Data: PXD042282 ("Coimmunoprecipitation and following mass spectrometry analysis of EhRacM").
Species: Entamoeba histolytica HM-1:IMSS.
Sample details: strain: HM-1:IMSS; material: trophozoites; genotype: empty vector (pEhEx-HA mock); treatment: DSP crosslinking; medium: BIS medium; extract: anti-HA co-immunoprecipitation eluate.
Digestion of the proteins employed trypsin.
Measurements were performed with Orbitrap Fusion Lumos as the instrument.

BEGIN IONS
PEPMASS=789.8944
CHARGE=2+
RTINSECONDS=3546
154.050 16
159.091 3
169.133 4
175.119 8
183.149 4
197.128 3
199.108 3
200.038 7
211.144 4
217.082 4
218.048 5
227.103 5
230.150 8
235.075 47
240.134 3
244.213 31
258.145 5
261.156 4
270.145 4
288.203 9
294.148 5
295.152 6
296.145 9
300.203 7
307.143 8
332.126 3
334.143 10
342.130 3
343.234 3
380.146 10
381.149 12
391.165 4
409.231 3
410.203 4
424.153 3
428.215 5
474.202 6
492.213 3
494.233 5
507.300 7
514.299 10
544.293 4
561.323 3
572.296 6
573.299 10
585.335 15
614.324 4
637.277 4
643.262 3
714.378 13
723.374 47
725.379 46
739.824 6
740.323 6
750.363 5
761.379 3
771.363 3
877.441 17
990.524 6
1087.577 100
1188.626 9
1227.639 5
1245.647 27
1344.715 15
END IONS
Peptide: SM(ox)VGTPLYEAPEIR - 0.99
Mass error: -1.1 ppm
Bond coverage: 11 of 13
Neutral mass: 1577.774 Da
Ion assignments: y1+ at 175.119, internal-PL-CO at 183.149, internal-TP at 199.108, internal-PL at 211.144, internal-PE at 227.103, b2+ at 235.075, internal-VGT-H2O at 240.134, internal-VGT at 258.145, b3-CH4SO+ at 270.145, y2+ at 288.203, b3+ at 334.143, b4+ at 391.165, b5-CH4SO+ at 428.215, b5-H2O+ at 474.202, b5+ at 492.213, y4+ at 514.299, y9++ at 544.293, y5+ at 585.335, y11-H2O++ at 614.324, y6+ at 714.378, y7+ at 877.441, y8+ at 990.524, y9+ at 1087.577, y10+ at 1188.626, y11-H2O+ at 1227.639, y11+ at 1245.647, y12+ at 1344.715